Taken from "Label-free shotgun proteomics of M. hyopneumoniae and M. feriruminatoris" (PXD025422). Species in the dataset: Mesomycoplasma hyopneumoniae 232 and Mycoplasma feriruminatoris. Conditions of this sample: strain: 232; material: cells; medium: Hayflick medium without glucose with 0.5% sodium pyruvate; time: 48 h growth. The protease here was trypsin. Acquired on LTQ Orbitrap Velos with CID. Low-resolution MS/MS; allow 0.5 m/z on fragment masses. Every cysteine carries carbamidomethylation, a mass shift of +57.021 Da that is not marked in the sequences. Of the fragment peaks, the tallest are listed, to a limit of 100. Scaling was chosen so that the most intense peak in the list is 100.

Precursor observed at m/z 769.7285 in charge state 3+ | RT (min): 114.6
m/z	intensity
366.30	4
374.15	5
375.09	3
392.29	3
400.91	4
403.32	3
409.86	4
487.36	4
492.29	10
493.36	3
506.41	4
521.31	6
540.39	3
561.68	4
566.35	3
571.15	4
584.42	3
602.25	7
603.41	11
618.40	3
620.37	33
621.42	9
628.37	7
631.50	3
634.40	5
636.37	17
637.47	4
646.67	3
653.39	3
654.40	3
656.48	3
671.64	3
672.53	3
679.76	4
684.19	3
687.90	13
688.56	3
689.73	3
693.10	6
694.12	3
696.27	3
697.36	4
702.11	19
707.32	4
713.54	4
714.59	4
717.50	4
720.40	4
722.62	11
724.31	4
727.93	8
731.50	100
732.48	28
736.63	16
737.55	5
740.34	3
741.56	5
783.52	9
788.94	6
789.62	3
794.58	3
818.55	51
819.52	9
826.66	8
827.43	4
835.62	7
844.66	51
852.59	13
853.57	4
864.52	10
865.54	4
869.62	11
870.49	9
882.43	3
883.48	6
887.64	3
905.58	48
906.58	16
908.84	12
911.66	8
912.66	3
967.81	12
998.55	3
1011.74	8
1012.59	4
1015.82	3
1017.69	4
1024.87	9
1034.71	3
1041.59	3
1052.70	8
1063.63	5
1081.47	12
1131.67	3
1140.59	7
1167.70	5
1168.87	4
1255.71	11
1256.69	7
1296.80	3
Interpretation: KYSLQPFFEDFSSPFLNLK
Confidence: secure
Lower-ranked matches: none in contention
Mods: none
Precursor mass error: +0.6 ppm
Explained intensity: 62%
Bond coverage: 13 of 18
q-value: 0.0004
Protein match: Protein GrpE (grpE, Q602D9)
Protein's organism: Mesomycoplasma hyopneumoniae
Order not fixed by the main ion series: K1-L4, F8-E9, L18-K19
Ion assignments: y4 at 487.36; y5 at 634.40; y6 at 731.50; y7 at 818.55; y8 at 905.58; y9 at 1052.70; y10 at 1167.70; y10²⁺ at 584.42; y12²⁺ at 722.62; y14²⁺ at 844.66; y15²⁺ at 908.84; b4 at 492.29; b5 at 620.37; b6 at 717.50; b7 at 864.52; b9 at 1140.59; b10 at 1255.71; b10²⁺ at 628.37; b11²⁺ at 702.11; b13²⁺ at 788.94; b16²⁺ at 967.81; b17²⁺ at 1024.87; b5-NH3 at 603.41; b12-H2O²⁺ at 736.63; b4 M+1 at 493.36; b5 M+1 at 621.42; y6 M+1 at 732.48; y7 M+1 at 819.52; b7 M+1 at 865.54; y8 M+1 at 906.58; y10 M+1 at 1168.87; b10 M+1 at 1256.69